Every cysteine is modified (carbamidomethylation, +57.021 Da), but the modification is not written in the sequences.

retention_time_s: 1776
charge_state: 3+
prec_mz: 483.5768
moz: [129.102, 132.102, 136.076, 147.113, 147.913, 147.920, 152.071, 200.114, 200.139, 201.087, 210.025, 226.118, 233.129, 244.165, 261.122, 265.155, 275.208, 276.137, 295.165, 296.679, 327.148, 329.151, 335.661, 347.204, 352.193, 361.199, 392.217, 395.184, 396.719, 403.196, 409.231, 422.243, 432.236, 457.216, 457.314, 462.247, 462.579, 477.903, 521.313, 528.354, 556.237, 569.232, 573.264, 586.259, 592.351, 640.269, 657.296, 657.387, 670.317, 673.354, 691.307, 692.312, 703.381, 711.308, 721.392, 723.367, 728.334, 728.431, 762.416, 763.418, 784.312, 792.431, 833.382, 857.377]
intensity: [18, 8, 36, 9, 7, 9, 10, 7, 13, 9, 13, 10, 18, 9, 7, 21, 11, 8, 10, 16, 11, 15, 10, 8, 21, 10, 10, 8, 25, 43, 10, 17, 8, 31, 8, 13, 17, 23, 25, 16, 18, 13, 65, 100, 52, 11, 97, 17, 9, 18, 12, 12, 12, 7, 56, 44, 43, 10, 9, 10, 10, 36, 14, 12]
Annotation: y1 147.113; y2 275.208; y3 422.243; y4 521.313; y5 592.351; y5++ 296.679; y6 721.392; y6++ 361.199; y7 792.431; y7++ 396.719; y8++ 432.236; b1 200.114; b4 457.216; b5 586.259; b6 657.296; b6++ 329.151; b7 728.334; b8 857.377; y1-H2O 129.102; y4-CH4SO 457.314; y5-CH4SO 528.354; y6-H2O 703.381; y6-H2O++ 352.193; y7-CH4SO 728.431; b5-NH3 569.232; b6-NH3 640.269; b7-NH3 711.308; prec-CH4SO+++ 462.247; prec-NH3+++ 477.903; int. EA 201.087; int. M[+15.9949]K 276.137; prec-CH4SO+++ iso1 462.579
Putative peptide: [+43.0058]-RAGEEAAEAVM[+15.9949]KK, probable
Formula: C58H101N19O22S | Mass error: -0.2 ppm | Explained intensity: 60% | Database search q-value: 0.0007 | From protein: Uncharacterized protein (cbdbA983, A0A916KML9) | Residues: 46-58 | Organism: Dehalococcoides mccartyi

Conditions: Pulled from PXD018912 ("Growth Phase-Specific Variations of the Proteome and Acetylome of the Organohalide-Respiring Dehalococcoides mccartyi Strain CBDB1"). The sample was taken from Dehalococcoides mccartyi CBDB1. Experimental condition: strain: CBDB1; material: cells; medium: carbonate-buffered synthetic medium with acetate, hydrogen and 1,2,3-trichlorobenzene. Enzyme used for proteolysis: trypsin.